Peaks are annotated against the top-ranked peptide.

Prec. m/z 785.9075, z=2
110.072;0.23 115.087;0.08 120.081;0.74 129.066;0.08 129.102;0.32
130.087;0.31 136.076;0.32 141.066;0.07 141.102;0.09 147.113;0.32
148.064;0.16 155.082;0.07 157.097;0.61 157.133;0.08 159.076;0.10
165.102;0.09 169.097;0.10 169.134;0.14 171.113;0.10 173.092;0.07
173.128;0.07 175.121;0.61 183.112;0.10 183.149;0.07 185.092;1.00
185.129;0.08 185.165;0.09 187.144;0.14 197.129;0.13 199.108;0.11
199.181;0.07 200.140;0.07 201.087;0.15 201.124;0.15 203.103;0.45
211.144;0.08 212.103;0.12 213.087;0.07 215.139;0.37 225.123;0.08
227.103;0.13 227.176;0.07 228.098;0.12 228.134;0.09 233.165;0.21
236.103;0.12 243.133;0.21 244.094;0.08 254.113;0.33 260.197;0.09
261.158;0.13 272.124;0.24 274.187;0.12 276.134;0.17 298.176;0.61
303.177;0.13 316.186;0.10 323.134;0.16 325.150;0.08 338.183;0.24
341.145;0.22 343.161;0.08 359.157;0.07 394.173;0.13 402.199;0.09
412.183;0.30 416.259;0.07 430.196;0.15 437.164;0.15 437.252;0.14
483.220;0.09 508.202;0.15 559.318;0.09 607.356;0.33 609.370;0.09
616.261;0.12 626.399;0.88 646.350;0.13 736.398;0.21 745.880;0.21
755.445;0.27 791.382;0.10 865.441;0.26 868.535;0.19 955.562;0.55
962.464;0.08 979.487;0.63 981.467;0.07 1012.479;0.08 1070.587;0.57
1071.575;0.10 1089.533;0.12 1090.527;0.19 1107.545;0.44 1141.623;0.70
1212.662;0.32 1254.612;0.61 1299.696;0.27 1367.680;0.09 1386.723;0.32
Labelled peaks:
- 175.121: y_1
- 303.177: y_2
- 416.259: y_3
- 626.399: y_5
- 755.445: y_6
- 868.535: y_7
- 955.562: y_8
- 1070.587: y_9
- 1141.623: y_10
- 1212.662: y_11
- 1299.696: y_12
- 1386.723: y_13
- 185.092: b_2
- 272.124: b_3
- 359.157: b_4
- 430.196: b_5
- 616.261: b_7
- 609.370: y_5-NH3
- 254.113: b_3-H2O
- 341.145: b_4-H2O
- 412.183: b_5-H2O
- 483.220: b_6-H2O
- 157.097: a_2
- 402.199: a_5
- 343.161: int(PSSA)
Top candidate: SPSSAADSLEPLLQR
Estimated probability: 99%
Formula: C66H111N19O25
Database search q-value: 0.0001
From protein: Nucleoside-diphosphatase uda-1 (uda-1, Q9XU84)
Position in protein: 94-108
Protein's organism: Caenorhabditis elegans
Residues the ladder does not order: S1-P2, P11-L12

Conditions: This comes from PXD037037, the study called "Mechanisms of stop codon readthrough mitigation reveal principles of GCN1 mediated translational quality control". Organisms in this study: Caenorhabditis elegans and Homo sapiens. Protease: trypsin. How were the spectra acquired? On Q Exactive HF, using HCD.